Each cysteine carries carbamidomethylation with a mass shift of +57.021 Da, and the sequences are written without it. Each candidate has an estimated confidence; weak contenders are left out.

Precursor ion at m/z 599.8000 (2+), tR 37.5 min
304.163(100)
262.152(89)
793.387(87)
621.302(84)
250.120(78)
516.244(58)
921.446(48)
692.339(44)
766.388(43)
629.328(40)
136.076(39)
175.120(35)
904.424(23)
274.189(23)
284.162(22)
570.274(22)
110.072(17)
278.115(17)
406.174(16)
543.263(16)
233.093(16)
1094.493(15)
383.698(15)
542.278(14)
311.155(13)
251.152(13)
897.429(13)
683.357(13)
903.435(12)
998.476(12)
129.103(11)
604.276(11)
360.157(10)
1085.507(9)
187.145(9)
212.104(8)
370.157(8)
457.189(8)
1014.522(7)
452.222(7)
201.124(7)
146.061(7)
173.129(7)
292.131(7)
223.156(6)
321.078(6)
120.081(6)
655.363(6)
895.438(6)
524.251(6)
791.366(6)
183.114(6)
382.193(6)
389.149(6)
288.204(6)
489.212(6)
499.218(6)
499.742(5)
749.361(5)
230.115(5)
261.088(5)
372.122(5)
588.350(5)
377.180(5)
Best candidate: ISTMHLPDER, probability 0.99
Formula: C50H83N15O17S; Theoretical neutral mass: 1197.5812 Da; Precursor error: +3.5 ppm; Matched intensity: 39%; Protein: Insulin-like growth factor-binding protein 2 (IGFBP2, A0A6J2CXW3); Observed mass: 1197.585 Da
Fragment assignments: 175.120 [y1], 304.163 [y2], 516.244 [y4], 629.328 [y5], 766.388 [y6], 383.698 [y6 2+], 897.429 [y7], 998.476 [y8], 499.742 [y8 2+], 1085.507 [y9], 543.263 [y9 2+], 201.124 [b2], 570.274 [b5], 683.357 [b6], 895.438 [b8], 499.218 [y4-NH3], 749.361 [y6-NH3], 183.114 [b2-H2O], 284.162 [b3-H2O], 173.129 [a2], 542.278 [a5], 655.363 [a6], 370.157 [internal-TMH], 382.193 [internal-MHL], 457.189 [internal-STMH], 110.072 [imm. H]
Probably mixed in: NYQTAPFDSR/2 at m/z 599.78, with 262.152 [y2], 278.115 [b2], 377.180 [y3], 406.174 [b3], 524.251 [y4], 621.302 [y5], 692.339 [y6], 793.387 [y7], 921.446 [y8]

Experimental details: Source species: Zalophus californianus. Experimental condition: material: cerebrospinal fluid; setting: stranded animals in rehabilitation, collected post-mortem. Digestion was done with trypsin. MS used: Orbitrap Fusion Lumos.